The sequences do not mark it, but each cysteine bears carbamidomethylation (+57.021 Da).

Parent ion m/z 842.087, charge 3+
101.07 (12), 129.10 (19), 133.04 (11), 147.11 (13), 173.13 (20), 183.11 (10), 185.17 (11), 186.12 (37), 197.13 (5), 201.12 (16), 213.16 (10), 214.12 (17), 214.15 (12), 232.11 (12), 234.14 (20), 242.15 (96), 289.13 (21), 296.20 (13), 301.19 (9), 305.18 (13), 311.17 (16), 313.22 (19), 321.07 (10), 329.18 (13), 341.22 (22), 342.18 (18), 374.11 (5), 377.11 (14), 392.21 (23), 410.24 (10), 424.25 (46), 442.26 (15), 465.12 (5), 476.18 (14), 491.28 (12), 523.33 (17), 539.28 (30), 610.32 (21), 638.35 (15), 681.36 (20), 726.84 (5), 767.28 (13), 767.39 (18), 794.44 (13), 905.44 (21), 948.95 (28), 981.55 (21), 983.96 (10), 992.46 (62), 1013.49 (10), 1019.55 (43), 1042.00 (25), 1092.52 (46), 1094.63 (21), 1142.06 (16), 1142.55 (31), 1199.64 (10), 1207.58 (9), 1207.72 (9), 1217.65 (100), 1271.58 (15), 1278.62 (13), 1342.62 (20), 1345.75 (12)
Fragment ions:
101.07 a2+
129.10 y1-H2O+
133.04 immonium C(cam)
147.11 y1+
173.13 internal-VT-CO
183.11 internal-VT-H2O
185.17 internal-IV-CO
201.12 internal-VT
213.16 internal-IV
214.15 a3+
234.14 y2+
242.15 b3+
289.13 internal-CK
305.18 y3+
313.22 a4+
321.07 internal-CC
341.22 b4+
392.21 y4+
410.24 internal-PQLA
424.25 b5-H2O+
442.26 b5+
465.12 internal-GSCC
523.33 b6-H2O+
539.28 y5+
610.32 y6+
681.36 y7+
794.44 y8+
905.44 y17++
948.95 y18++
992.46 y19++
1019.55 y10+
1042.00 y20++
1092.52 y21++
1142.06 y22++
1142.55 y22++ 13C
1199.64 y12-H2O+
1217.65 y12+
1345.75 y13+
First choice: GAIVTVSSGSCCKPTPQLAAFSASK [secure]
Elemental formula: C107H178N30O36S2
Bonds covered: 17 of 24
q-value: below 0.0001
Source protein: Inactive hydroxysteroid dehydrogenase-like protein 1 (Hsdl1, Q8BTX9)
Residues: 198-222

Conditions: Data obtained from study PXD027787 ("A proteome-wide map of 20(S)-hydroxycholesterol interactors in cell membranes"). Organism(s): Mus musculus. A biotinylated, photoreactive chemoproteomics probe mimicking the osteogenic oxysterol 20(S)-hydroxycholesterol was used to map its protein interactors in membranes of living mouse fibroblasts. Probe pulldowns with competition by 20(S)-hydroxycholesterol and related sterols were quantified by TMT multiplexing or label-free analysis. Conditions of this sample: strain: NIH3T3; material: cell lysate; extract: biotinylated 20(S)-hydroxycholesterol probe pulldown. Protein digestion was performed with trypsin. Method used for fragmentation: HCD.